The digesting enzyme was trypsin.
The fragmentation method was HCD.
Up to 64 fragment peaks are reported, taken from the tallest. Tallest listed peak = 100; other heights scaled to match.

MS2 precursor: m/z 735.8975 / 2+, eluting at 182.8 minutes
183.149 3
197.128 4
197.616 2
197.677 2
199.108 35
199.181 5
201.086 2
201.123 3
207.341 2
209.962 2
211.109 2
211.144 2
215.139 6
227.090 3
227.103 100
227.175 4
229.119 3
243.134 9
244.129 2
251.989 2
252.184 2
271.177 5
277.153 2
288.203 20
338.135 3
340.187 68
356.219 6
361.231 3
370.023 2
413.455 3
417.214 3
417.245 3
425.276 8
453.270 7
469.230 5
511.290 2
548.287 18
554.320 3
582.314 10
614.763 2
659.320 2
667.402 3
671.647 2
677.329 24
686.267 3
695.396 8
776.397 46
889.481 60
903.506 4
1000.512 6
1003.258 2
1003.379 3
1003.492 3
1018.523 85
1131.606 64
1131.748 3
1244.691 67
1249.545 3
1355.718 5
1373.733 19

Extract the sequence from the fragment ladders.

The precursor ion at m/z 735.8975 carries charge 2+, so its neutral mass is 1469.780 Da.

The y series goes from the C-terminus, and its starting value is water plus a proton (19.018):
y2 288.203: +269.185 = a gap consistent with L/I + R
y3 417.245: +129.042 = E
y4 548.287: +131.042 = M
y5 677.329: +129.042 = E
y6 776.397: +99.068 = V
y7 889.481: +113.084 = L/I
y8 1018.523: +129.042 = E
y9 1131.606: +113.083 = L/I
y10 1244.691: +113.085 = L/I
y11 1373.733: +129.042 = E
Last y ion to whole peptide (MH+): 97.05 = P

b ladder from the N-terminus, baseline proton = 1.007:
b2 227.103: +226.096 = a gap consistent with E + P
b3 340.187: +113.084 = L/I
b4 453.270: +113.083 = L/I
b5 582.314: +129.044 = E
b6 695.396: +113.082 = L/I

From these steps alone: PELLELVEME<gap 269.185>. L stands for leucine or isoleucine, which have the same mass.

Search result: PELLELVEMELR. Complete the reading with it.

269.185 Da is LR, whose residues add up to 269.185.
Whole peptide: calculated 1469.780 Da, measured 1469.780.

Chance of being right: 0.99
Interpreted peaks: 227.103 b2+; 1018.523 y8+; 340.187 b3+; 1244.691 y10+; 1131.606 y9+; 889.481 y7+; 776.397 y6+; 199.108 a2+; 677.329 y5+; 288.203 y2+; 1373.733 y11+; 548.287 y4+; 582.314 b5+; 243.134 internal EL; 695.396 b6+; 425.276 a4+; 453.270 b4+; 1000.512 y8-H2O+; 356.219 internal ELL; 215.139 internal EL-CO; 199.181 internal LL-CO; 1355.718 y11-H2O+; 271.177 y2-NH3+; 227.175 internal LL; 667.402 a6+; 417.245 y3+; 201.123 internal VE-CO; 229.119 internal VE; 554.320 a5+; 659.320 y5-H2O+; 211.109 internal VE-H2O